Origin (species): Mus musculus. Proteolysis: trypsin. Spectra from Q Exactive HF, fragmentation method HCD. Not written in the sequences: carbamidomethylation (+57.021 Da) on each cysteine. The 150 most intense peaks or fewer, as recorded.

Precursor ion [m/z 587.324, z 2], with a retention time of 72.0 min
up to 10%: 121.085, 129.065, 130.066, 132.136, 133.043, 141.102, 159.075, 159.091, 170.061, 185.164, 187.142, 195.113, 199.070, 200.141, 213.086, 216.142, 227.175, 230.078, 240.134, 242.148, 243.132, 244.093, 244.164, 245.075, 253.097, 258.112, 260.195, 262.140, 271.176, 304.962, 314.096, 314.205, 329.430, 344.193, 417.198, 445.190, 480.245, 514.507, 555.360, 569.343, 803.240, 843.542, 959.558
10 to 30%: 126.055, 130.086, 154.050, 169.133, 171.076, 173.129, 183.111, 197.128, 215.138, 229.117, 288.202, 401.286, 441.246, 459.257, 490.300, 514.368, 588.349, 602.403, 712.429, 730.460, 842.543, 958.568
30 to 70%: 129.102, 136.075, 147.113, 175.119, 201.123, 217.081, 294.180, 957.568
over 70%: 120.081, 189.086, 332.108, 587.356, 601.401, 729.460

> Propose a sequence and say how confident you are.
- SEDLQSLLLR [99%]

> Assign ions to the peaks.
internal-SL-28 173.129
y1 175.119
internal-SL-18 183.111
a2 189.086
b2-18 199.070
internal-SL 201.123
b2 217.081
internal-LL 227.175
internal-DL 229.117
internal-LQ 242.148
internal-ED 245.075
y2-17 271.176
y2 288.202
b3-18 314.096
internal-SLL 314.205
b3 332.108
y3 401.286
a4 417.198
b4 445.190
y4 514.368
y5 601.401
y5 13C 602.403
y6-17 712.429
y6 729.460
y6 13C 730.460
y7 842.543
y7 13C 843.542
y8 957.568
y8 13C 958.568

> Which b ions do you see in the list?
b2, b3 and b4.

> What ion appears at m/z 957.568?
The annotation at m/z 957.568 is y8, which stands for the last 8 residues (DLQSLLLR), charge 1+.

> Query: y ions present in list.
y1, y2, y3, y4, y5, y6, y7 and y8.